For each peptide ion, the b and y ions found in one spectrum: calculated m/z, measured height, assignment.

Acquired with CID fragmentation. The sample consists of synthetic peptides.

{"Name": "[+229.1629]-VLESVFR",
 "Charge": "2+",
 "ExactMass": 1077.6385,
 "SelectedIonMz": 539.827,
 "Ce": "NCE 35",
 "mzs": [175.119, 319.169, 322.187, 329.239, 421.256, 442.323, 508.288, 571.365, 637.330, 658.397, 750.414, 757.466, 904.534],
 "intensities": [320, 10, 80, 350, 50, 220, 999, 889, 200, 519, 689, 939, 709],
 "label": ["y1", "y5++", "y2", "b1", "y3", "b2", "y4", "b3", "y5", "b4", "y6", "b5", "b6"]}

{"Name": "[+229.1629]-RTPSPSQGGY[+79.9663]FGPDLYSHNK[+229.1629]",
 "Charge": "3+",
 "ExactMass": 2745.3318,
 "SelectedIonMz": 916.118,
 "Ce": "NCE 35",
 "mzs": [314.192, 357.708, 376.276, 384.732, 386.271, 428.248, 439.240, 487.319, 490.319, 492.277, 495.782, 520.788, 549.299, 553.296, 584.372, 601.822, 627.378, 630.333, 670.814, 671.404, 703.867, 714.410, 744.348, 768.457, 772.858, 821.385, 825.382, 853.893, 855.489, 877.473, 878.898, 882.403, 935.440, 946.432, 983.547, 989.949, 990.557, 1016.972, 1038.475, 1040.569, 1060.488, 1081.991, 1097.590, 1105.584, 1129.017, 1130.517, 1186.039, 1202.637, 1259.658, 1340.620, 1406.727, 1487.688, 1544.710, 1756.789],
 "intensities": [20, 10, 180, 10, 30, 20, 20, 50, 110, 40, 60, 30, 30, 30, 20, 50, 80, 80, 50, 100, 50, 210, 120, 30, 110, 50, 30, 110, 130, 999, 659, 60, 90, 10, 70, 80, 260, 110, 70, 20, 40, 70, 20, 40, 40, 60, 30, 90, 120, 50, 20, 20, 20, 30],
 "label": ["y3++", "y4++", "y1", "b5++", "b1", "b6++", "y5++", "b2", "y2", "b7++", "y6++", "b8++", "b9++", "y7++", "b3", "y8++", "y3", "y9++", "b10++", "b4", "y10++", "y4", "b11++", "b5", "b12++", "b13++", "y11++", "y12++", "b6", "y5", "b14++", "y13++", "b15++", "y14++", "b7", "y15++", "y6", "b16++", "y16++", "b8", "b17++", "y17++", "b9", "y7", "b18++", "y18++", "b19++", "y8", "y9", "b10", "y10", "b11", "b12", "b14"]}

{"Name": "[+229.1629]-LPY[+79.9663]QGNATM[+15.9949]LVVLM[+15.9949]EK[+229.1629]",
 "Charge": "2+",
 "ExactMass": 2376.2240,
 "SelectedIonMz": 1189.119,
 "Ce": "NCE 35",
 "mzs": [343.254, 376.276, 440.307, 505.318, 612.351, 652.354, 683.337, 755.415, 765.438, 783.925, 811.395, 864.506, 868.417, 963.575, 969.469, 982.460, 1017.996, 1053.497, 1076.659, 1154.544, 1223.694, 1301.580, 1324.742, 1395.779, 1414.664, 1509.822, 1513.732, 1566.843, 1612.801, 1694.902, 1725.885, 1872.920, 1937.932],
 "intensities": [360, 240, 10, 160, 20, 230, 120, 10, 450, 20, 190, 509, 140, 200, 100, 210, 999, 280, 430, 120, 120, 60, 140, 80, 140, 70, 450, 100, 360, 60, 290, 110, 130],
 "label": ["b1", "y1", "b2", "y2", "y8++", "y3", "b3", "y11++", "y4", "y12++", "b4", "y5", "b5", "y6", "y14++", "b6", "y15++", "b7", "y7", "b8", "y8", "b9", "y9", "y10", "b10", "y11", "b11", "y12", "b12", "y13", "b13", "b14", "y14"]}

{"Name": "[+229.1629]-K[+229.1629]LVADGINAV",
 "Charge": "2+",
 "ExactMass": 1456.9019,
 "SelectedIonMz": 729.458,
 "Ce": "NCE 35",
 "mzs": [493.326, 521.837, 578.379, 587.428, 588.299, 635.400, 670.919, 700.512, 799.581, 870.618, 871.488, 985.645, 1042.666, 1155.750],
 "intensities": [999, 260, 350, 60, 10, 939, 899, 30, 80, 60, 20, 90, 40, 90],
 "label": ["b5++", "b6++", "b7++", "b1", "y6", "b8++", "b9++", "b2", "b3", "b4", "y9", "b5", "b6", "b7"]}

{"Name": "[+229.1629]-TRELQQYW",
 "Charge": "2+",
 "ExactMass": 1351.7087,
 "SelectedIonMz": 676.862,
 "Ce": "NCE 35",
 "mzs": [205.097, 331.218, 365.226, 368.160, 429.256, 487.319, 493.285, 496.219, 574.817, 616.362, 624.278, 729.446, 737.362, 857.504, 985.563, 1022.505, 1148.626],
 "intensities": [68, 14, 55, 192, 137, 96, 903, 41, 999, 192, 27, 110, 41, 274, 397, 55, 164],
 "label": ["y1", "b1", "b4++", "y2", "b5++", "b2", "b6++", "y3", "b7++", "b3", "y4", "b4", "y5", "b5", "b6", "y7", "b7"]}